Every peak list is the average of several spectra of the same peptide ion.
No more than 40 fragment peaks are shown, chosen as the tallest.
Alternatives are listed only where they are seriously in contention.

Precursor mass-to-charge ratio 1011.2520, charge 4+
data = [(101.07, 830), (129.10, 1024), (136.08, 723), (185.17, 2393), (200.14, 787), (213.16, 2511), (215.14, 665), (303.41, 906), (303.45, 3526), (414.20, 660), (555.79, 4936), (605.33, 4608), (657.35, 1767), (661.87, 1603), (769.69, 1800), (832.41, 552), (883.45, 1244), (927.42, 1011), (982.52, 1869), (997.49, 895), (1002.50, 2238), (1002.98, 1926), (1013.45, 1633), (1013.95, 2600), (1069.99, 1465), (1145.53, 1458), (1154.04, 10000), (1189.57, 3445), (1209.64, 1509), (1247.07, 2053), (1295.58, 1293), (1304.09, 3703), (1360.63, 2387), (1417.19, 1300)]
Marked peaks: 832.41 = y(7), 927.42 = y(15)^2, 1013.45 = y(17)^2 +GD, 1069.99 = y(18)^2 +L, 1154.04 = y(20)^2 +PA, 769.69 = y(20)^3, 1189.57 = y(21)^2 +A, 1247.07 = y(22)^2 +D, 1304.09 = y(23)^2 +N, 1360.63 = y(24)^2 +L, 1417.19 = y(25)^2 +L, 213.16 = b(2) +VL, 657.35 = b(6), 883.45 = b(8) +PE, 982.52 = b(9) +V, 555.79 = b(10)^2 +Q, 1209.64 = b(11) +V, 605.33 = b(11)^2, 661.87 = b(12)^2 +L, 129.10 = y(1)-H2O, 1145.53 = y(20)-NH3^2, 1295.58 = y(23)-NH3^2, 185.17 = a(2), 414.20 = int LNDA, 101.07 = Q immonium, 136.08 = Y immonium, 1013.95 = y(17)^2 iso1
Possible identities:
#1 VLDSKNPEVQVLLNDAPALGDYLDEESREHFAGLC(cam)K | 90%
Modified residues: carbamidomethylation on C35 | Elemental formula: C176H277N47O60S | Explained intensity: 85% | Backbone bonds with an ion: 15 of 35 | Residues whose order the peaks leave open: V1-L2, D3-N6, P7-E8, P17-A18, G20-D21, Y22-E29, H30-K36

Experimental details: The sample analysed here came from Escherichia coli. Note that fragmentation was by HCD.